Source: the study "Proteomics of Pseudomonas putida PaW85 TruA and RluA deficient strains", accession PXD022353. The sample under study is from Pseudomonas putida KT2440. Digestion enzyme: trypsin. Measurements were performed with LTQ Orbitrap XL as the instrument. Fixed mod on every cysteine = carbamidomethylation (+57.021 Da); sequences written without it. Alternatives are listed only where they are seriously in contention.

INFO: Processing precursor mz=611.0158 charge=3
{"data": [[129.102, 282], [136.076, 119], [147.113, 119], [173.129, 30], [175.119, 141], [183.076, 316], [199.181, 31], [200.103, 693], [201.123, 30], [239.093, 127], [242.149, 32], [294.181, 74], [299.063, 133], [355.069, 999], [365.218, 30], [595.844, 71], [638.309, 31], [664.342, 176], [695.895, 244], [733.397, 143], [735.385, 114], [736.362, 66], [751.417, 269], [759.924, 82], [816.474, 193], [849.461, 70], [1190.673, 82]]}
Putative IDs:
1. AQIQSLGGLDKLIEAFK [0.90]
Monoisotopic mass: 1830.0251 Da
Bonds covered: 7 of 16
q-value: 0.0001
Organism: Pseudomonas putida
Precursor neutral mass: 1830.026 Da
Order not shown by the fragments: A1-Q2, S5-L6, G7-E14
Fragment ions: 200.103 [b2]; 183.076 [b2-NH3]; 129.102 [y1-H2O]; 751.417 [y14-NH3++]; 695.895 [y13++]; 816.474 [y15++]; 147.113 [y1]; 759.924 [y14++]; 1190.673 [y11]; 294.181 [y2]; 595.844 [y11++]; 242.149 [internal-QI]; 173.129 [internal-SL-CO]; 201.123 [internal-SL]; 365.218 [y3]